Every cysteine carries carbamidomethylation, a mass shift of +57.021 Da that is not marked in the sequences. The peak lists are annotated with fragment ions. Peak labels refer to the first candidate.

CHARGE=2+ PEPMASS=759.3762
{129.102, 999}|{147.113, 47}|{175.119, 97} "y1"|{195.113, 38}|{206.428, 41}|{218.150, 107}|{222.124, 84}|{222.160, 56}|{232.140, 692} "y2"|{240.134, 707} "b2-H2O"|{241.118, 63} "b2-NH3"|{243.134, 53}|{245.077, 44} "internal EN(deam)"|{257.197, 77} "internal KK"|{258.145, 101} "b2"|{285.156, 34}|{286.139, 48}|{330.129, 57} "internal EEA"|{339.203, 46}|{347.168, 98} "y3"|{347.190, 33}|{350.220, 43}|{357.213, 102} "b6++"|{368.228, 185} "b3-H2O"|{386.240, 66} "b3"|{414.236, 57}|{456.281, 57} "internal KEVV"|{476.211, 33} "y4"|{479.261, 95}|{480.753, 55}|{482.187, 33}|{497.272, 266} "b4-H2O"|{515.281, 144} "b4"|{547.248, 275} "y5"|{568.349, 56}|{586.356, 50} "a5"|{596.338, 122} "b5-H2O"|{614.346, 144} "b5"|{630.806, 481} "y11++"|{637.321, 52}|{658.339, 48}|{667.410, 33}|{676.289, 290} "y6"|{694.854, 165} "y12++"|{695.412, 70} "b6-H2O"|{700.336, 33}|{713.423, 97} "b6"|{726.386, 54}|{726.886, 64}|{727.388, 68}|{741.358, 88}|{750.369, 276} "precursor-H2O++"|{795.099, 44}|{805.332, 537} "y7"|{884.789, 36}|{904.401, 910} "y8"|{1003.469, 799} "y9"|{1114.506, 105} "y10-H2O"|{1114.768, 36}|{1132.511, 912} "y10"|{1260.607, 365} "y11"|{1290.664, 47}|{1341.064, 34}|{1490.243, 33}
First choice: EKKEVVEEAEN(deam)GR
Estimated confidence: 99%
Calculated monoisotopic mass: 1516.7369 Da
Precursor mass error: +0.6 ppm
Bonds covered: 12 of 12
Source protein: Prothymosin alpha (PTMA, P06454)
Position in protein: 19-31
Organism: Homo sapiens
Observed mass: 1516.738 Da
Order taken from the database: none

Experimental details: Sample organism: Homo sapiens. Experimental condition: clinical group: histologically normal; time: fetal; material: ovary; extract: basic reversed-phase peptide fractionation; method: basic reversed-phase fractionation, LTQ Orbitrap Elite; fraction: 13. Proteins were cut into peptides with trypsin. Fragmentation method: HCD.